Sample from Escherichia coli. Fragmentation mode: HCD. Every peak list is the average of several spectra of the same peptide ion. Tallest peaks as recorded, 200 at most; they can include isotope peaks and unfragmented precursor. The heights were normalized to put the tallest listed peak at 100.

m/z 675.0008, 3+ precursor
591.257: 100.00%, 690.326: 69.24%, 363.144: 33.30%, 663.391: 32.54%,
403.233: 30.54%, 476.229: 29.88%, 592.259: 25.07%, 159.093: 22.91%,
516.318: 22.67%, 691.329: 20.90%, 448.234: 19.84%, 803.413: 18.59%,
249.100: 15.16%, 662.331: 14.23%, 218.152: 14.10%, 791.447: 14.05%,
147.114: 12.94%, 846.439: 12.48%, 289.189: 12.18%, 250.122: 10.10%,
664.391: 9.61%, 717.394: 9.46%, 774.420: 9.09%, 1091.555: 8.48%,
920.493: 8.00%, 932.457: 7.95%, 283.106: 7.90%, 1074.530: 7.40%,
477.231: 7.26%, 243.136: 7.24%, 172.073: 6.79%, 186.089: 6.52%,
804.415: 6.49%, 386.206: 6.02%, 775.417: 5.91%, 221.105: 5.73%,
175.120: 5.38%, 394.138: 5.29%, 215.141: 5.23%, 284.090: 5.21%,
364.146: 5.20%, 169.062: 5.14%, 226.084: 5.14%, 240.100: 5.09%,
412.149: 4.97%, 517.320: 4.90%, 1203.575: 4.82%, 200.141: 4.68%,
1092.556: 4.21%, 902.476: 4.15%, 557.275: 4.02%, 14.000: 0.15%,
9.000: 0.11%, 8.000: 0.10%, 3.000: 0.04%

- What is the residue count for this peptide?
  Peptide length = 18 residues.

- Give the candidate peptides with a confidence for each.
  E[Glu->pyro-Glu]HNIDVLEGNEQFINAAK
Reliability: secure, 99%

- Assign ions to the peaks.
  591.257 → b(5)
690.326 → b(6)
363.144 → b(3)
663.391 → y(6)
403.233 → y(4)
476.229 → b(4)
592.259 → b(5) iso1
516.318 → y(5)
691.329 → b(6) iso1
448.234 → a(4)
803.413 → b(7)
249.100 → b(2)
662.331 → a(6)
218.152 → y(2)
791.447 → y(7)
147.114 → y(1)
289.189 → y(3)
664.391 → y(6) iso1
774.420 → y(7)-NH3
1091.555 → y(10)
920.493 → y(8)
932.457 → b(8)
1074.530 → y(10)-NH3
477.231 → b(4) iso1
243.136 → int. LE
172.073 → int. GN
186.089 → int. NA
804.415 → b(7) iso1
386.206 → y(4)-NH3
775.417 → a(7)
221.105 → a(2)
215.141 → int. LE-CO
364.146 → b(3) iso1
517.320 → y(5) iso1
1203.575 → y(11)-NH3
200.141 → y(2)-H2O
1092.556 → y(10) iso1
902.476 → y(8)-H2O

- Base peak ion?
  m/z 591.257 is identified as b(5), representing the first 5 residues (EHNID), charge 1+.